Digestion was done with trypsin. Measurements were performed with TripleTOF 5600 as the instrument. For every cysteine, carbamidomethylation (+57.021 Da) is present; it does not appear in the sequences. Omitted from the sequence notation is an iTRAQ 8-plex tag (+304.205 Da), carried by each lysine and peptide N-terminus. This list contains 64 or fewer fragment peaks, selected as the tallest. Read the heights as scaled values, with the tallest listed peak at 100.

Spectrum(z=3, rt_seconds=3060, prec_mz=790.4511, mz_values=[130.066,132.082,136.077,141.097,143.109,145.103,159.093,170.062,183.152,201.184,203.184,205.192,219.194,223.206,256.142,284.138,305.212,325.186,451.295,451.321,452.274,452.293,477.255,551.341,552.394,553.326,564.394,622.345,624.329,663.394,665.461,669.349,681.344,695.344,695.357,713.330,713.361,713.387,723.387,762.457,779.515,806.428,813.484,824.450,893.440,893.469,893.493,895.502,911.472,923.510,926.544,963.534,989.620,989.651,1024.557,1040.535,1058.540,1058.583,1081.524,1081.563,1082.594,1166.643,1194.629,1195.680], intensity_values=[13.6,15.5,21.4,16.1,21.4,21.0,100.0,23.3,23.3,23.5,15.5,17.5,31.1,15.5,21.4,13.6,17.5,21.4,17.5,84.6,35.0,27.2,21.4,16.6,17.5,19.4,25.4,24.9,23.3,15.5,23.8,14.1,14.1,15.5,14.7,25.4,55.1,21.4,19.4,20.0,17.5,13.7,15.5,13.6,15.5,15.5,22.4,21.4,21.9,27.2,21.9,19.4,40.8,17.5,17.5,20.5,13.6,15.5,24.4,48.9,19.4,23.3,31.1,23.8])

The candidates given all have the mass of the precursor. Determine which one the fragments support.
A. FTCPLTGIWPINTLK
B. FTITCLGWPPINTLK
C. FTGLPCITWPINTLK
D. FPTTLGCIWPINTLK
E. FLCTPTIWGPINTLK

Answer: A

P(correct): 99%
Ion assignments:
mz,ion
159.093,imm. W
305.212,intact tag
325.186,internal PIN
451.321,y1
452.274,b1
553.326,b2
564.394,y2
665.461,y3
695.344,b3-H2O
713.361,b3
762.457,y4-NH3
895.502,a5
923.510,b5
989.620,y6
1024.557,b6
1081.563,b7
1194.629,b8